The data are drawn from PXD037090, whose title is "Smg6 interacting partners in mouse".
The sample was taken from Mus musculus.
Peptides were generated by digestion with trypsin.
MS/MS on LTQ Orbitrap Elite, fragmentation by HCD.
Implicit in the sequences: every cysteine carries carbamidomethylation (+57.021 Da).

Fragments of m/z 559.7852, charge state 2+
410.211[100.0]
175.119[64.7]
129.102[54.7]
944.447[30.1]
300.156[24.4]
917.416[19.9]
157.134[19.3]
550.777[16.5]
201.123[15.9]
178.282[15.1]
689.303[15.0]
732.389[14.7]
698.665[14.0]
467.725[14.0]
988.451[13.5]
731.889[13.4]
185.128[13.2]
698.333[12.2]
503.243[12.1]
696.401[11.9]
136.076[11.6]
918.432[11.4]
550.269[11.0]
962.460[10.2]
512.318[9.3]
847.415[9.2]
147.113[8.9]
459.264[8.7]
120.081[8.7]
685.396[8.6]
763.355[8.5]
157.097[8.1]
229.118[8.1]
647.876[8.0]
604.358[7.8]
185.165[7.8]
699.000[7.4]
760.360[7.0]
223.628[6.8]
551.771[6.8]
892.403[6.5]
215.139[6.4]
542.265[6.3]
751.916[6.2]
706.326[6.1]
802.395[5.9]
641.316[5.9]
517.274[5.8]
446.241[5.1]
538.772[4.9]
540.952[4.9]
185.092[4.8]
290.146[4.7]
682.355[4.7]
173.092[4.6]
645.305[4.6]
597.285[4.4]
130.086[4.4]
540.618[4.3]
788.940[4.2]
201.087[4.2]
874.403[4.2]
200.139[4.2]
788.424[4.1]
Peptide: LADLMERDR (near certain, 99%)
Modifications: none
Error: +0.8 ppm
Intensity explained: 49%
Neutral mass: 1117.556 Da
Order taken from the database: M5-R7
Annotation: 175.119: y1, 290.146: y2, 706.326: y5, 410.211: y6 2+, 467.725: y7 2+, 503.243: y8 2+, 185.128: b2, 300.156: b3, 944.447: b8, 689.303: y5-NH3, 802.395: y6-NH3, 917.416: y7-NH3, 988.451: y8-NH3, 157.134: a2, 550.777: precursor-H2O 2+, 201.123: int(DL-CO), 229.118: int(DL)